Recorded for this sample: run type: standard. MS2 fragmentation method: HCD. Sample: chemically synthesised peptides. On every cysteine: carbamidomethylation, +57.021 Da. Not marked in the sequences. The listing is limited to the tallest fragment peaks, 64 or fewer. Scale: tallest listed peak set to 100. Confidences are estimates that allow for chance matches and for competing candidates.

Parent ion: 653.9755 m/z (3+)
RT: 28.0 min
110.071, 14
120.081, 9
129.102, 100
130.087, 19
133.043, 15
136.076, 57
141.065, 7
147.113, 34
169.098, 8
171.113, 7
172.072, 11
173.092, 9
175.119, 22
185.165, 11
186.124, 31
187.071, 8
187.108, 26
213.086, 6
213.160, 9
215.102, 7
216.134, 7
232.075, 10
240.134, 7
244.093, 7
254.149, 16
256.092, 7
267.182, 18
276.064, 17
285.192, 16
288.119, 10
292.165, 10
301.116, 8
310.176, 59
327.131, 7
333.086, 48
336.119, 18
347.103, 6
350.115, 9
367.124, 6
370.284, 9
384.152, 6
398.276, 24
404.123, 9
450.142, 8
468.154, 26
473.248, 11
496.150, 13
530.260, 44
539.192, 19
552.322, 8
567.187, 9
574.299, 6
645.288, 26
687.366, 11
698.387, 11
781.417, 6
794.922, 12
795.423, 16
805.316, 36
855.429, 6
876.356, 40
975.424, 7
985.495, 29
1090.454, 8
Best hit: GKVLGNETADVACDGYYK [99%]
Modifications: only the fixed ones
Molecular formula: C84H130N22O30S
Calculated monoisotopic mass: 1958.9044 Da
Precursor error: +0.1 ppm
Share of listed intensity explained: 78%
Precursor neutral mass: 1958.905 Da
Peak identities:
129.10	y1-H2O
130.09	y1-NH3
133.04	imm. C(cam)
136.08	imm. Y
147.11	y1
169.10	b2-NH3
171.11	int LG
172.07	int GN
173.09	int TA
185.17	int VL-CO
186.12	b2
187.07	int AD
187.11	int DV-CO
213.16	int VL
215.10	int DV
232.08	int AC
244.09	int NE
267.18	b3-H2O
276.06	int CD
285.19	b3
288.12	int TAD
292.17	y2-H2O
301.12	int GNE
310.18	y2
327.13	int YY
333.09	int CDG
336.12	int DGY
347.10	int ACD
370.28	a4
384.15	int GYY
398.28	b4
404.12	int ACDG
496.15	int CDGY
530.26	y4
645.29	y5
698.39	b7
781.42	b8-H2O
805.32	y6
876.36	y7
975.42	y8
985.50	b10
1090.45	y9